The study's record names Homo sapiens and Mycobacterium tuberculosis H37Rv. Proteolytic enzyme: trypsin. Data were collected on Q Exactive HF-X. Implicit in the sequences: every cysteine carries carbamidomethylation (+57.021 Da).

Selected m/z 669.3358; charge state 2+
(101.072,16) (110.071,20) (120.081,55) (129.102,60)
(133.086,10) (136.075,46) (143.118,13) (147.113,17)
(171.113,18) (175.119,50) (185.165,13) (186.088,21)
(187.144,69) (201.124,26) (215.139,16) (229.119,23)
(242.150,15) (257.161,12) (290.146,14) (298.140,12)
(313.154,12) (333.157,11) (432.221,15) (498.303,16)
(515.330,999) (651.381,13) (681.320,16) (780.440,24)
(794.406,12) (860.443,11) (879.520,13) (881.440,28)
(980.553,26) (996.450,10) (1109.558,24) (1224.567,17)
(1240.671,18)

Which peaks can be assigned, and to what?
y1 +R (175.119); y2 +D (290.146); y5 +YLD (681.320); y6 +L (794.406); y7 +S (881.440); y8 +D (996.450); y9 +L (1109.558); y10 +D (1224.567); b2 +ID (229.119); y7-18^2+ (432.221); a2 (201.124); immonium Y (136.075)

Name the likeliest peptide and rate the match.
#1 IDLDSLYLDDR | firm, 99%

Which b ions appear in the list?
b2.